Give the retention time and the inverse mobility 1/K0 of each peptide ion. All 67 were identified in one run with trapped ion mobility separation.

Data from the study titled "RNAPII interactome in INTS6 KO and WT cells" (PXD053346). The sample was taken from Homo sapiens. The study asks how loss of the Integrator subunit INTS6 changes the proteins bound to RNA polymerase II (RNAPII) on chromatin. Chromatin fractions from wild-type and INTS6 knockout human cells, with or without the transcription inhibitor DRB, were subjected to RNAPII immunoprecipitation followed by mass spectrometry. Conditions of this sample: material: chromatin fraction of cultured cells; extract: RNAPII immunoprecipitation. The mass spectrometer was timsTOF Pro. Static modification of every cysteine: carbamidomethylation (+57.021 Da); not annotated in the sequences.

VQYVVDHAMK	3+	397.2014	13.4	0.719
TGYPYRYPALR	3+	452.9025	19.0	0.763
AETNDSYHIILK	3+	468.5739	18.9	0.761
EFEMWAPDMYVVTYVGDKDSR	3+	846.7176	40.3	1.053
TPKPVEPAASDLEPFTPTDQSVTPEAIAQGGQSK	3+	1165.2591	29.4	1.066
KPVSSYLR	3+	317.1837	11.8	0.664
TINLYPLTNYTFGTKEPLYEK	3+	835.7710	35.4	0.952
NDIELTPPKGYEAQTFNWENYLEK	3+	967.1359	36.2	0.987
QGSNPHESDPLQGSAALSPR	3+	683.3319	17.1	0.886
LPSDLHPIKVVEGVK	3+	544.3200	21.8	0.844
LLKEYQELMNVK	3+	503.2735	25.9	0.808
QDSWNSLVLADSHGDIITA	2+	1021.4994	36.2	1.164
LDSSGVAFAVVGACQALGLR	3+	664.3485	41.8	0.970
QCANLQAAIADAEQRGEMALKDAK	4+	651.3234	34.6	0.890
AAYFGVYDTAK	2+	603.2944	23.1	0.935
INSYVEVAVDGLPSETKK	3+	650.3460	26.9	0.942
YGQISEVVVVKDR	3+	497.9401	19.6	0.823
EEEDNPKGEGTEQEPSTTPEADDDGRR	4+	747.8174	9.2	0.879
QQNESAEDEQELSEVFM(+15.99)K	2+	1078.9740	28.1	1.147
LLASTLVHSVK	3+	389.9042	20.6	0.754
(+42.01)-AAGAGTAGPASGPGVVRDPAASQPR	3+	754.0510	18.4	0.970
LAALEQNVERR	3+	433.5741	13.6	0.728
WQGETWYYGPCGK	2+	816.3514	26.5	1.007
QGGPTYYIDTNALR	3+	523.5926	26.4	0.784
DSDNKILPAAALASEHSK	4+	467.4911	19.7	0.809
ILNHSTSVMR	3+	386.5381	10.7	0.727
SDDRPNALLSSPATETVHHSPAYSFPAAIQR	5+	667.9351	25.8	0.950
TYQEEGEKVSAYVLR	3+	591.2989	23.1	0.859
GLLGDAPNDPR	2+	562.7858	18.2	0.889
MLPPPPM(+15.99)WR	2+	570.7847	25.1	0.869
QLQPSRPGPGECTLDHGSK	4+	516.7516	10.9	0.833
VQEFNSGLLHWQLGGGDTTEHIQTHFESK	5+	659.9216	29.7	0.912
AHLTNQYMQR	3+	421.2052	10.8	0.721
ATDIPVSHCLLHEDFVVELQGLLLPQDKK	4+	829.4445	42.2	1.052
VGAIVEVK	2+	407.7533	16.1	0.747
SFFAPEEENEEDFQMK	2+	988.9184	29.7	1.128
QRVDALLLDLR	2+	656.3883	30.7	0.975
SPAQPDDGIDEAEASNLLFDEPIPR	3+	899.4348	38.3	1.099
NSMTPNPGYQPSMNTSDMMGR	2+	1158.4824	24.1	1.174
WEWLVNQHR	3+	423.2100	25.4	0.726
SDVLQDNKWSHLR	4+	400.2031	18.3	0.717
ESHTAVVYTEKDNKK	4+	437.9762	5.9	0.688
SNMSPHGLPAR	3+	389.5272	10.9	0.763
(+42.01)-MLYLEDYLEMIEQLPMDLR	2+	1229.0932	43.3	1.366
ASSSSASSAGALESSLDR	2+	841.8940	19.2	1.047
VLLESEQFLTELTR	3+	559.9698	40.4	0.821
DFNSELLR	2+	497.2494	25.0	0.813
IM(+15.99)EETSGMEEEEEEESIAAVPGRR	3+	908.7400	21.8	1.062
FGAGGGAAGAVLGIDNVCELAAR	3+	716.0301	35.6	0.956
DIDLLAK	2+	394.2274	24.5	0.737
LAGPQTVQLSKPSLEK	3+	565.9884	19.4	0.856
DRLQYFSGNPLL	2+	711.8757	35.6	0.943
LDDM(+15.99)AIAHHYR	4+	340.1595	11.4	0.659
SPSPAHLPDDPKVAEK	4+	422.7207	13.0	0.762
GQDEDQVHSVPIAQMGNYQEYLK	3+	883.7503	30.2	0.967
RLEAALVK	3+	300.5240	12.7	0.656
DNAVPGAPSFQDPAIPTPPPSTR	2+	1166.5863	30.2	1.229
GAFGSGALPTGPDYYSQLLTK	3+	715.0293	36.4	0.893
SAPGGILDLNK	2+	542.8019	23.8	0.842
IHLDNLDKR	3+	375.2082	12.1	0.715
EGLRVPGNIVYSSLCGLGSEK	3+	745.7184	32.9	0.890
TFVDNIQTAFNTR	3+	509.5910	31.5	0.794
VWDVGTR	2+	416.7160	16.3	0.752
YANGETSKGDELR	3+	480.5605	8.0	0.749
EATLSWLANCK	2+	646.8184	25.1	0.912
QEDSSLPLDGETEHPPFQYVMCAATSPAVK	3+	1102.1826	34.9	1.078
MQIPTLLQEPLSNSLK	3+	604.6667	39.0	0.892